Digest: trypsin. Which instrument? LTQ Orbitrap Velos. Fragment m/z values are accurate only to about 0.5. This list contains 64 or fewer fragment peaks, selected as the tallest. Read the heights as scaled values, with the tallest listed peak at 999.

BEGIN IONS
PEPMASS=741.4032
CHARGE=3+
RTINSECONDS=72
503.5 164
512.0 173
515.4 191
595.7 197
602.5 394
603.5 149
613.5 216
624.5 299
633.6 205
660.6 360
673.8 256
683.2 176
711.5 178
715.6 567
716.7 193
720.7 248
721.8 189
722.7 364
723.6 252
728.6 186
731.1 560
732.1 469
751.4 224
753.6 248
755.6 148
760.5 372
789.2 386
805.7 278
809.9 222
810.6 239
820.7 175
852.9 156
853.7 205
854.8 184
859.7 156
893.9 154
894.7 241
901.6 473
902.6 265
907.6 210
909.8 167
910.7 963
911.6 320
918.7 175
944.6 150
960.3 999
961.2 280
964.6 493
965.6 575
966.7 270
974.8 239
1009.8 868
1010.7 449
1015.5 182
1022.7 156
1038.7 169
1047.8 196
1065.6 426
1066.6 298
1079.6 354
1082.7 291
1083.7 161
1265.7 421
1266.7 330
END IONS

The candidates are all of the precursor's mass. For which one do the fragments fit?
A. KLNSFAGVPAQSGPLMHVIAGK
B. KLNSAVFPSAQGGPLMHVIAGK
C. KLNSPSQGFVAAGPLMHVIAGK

Candidate B, KLNSAVFPSAQGGPLMHVIAGK. b and y ions matched in the spectrum: 9 for A, 18 for B and 9 for C.

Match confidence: 0.99
Fragment ions: y6 624.5, y7 755.6, y9 965.6, y10 1022.7, y10++ 512.0, y11 1079.6, y16++ 805.7, y21++ 1047.8, b6 613.5, b7 760.5, b9 944.6, b10 1015.5, b19++ 974.8, b17-H2O++ 859.7, b21++ or y21-H2O++ 1038.7, y9 iso1 966.7